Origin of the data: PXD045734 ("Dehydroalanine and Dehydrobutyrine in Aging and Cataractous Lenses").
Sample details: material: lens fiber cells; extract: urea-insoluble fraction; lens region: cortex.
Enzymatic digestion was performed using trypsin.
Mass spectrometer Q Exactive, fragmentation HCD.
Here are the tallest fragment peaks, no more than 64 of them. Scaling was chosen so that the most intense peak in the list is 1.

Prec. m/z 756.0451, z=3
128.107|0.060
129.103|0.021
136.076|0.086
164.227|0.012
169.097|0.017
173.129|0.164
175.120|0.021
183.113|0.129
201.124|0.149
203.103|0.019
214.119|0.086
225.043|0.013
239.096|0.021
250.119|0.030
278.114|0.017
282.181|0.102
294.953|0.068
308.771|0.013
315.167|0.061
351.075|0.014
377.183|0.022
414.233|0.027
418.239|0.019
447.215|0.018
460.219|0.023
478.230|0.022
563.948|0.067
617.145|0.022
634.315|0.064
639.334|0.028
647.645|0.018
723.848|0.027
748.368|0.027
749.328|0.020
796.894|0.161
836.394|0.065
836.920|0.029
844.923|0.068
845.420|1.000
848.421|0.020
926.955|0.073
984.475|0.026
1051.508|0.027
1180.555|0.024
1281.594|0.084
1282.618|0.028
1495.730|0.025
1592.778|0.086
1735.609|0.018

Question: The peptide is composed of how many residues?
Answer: The peptide has 21 residues.

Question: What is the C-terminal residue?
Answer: Arginine [R].

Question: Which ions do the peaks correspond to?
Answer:
136.08,imm. Y
173.13,a2
175.12,y1
183.11,b2-H2O
201.12,b2
203.10,int. TT
214.12,int. VN
250.12,int. NY-CO
278.11,int. NY
282.18,b3-H2O
315.17,int. TVN
377.18,int. VNY
414.23,b4
478.23,int. TVNY
634.32,y6
639.33,int. PPTITE
748.37,y14++
796.89,y15++
845.42,y16++
926.96,y17++
1051.51,y10
1180.56,y11
1281.59,y12
1495.73,y14
1592.78,y15

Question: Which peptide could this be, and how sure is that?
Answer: VTVNYPPTITESKSN(deam)EATTGR [0.95]

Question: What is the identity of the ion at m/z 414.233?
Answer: The peak at m/z 414.233 is assigned to b4, which represents the first 4 residues (VTVN), charge 1+.